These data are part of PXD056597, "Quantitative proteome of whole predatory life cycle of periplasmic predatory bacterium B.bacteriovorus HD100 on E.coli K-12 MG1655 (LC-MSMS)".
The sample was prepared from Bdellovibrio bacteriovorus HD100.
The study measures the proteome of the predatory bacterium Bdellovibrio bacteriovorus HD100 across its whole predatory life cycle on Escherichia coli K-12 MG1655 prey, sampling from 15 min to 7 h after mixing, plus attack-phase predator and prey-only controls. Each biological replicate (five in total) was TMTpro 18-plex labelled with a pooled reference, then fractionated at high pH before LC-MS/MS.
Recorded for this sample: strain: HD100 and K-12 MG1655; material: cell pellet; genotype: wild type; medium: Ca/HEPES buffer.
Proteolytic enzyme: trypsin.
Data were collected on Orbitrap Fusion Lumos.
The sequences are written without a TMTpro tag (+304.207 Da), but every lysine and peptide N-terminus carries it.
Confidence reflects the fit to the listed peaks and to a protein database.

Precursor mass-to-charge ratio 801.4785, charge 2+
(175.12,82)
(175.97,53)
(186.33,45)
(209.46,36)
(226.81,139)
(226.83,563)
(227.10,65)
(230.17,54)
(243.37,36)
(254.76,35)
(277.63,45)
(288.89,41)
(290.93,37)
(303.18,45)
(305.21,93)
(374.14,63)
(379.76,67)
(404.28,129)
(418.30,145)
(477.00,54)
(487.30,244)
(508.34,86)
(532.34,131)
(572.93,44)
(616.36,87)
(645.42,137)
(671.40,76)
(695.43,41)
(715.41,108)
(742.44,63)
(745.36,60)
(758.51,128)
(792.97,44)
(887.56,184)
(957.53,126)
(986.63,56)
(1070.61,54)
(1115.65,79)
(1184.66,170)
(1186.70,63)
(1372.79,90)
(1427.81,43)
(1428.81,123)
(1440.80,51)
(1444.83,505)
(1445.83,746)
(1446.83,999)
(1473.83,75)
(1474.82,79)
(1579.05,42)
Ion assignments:
- 175.12: y1
- 303.18: y2
- 305.21: cleaved tag
- 418.30: b1
- 487.30: y4
- 532.34: b2
- 645.42: b3
- 715.41: y6
- 758.51: b4
- 792.97: parent-NH3++
- 887.56: b5
- 957.53: y8
- 986.63: b6
- 1070.61: y9
- 1115.65: b7
- 1184.66: y10
- 1186.70: b8
Candidate: LNLIEVEAIQR (prob. 0.99)
Modifications: only the fixed ones; Explained intensity: 29%; Cleavages seen: 10 of 10; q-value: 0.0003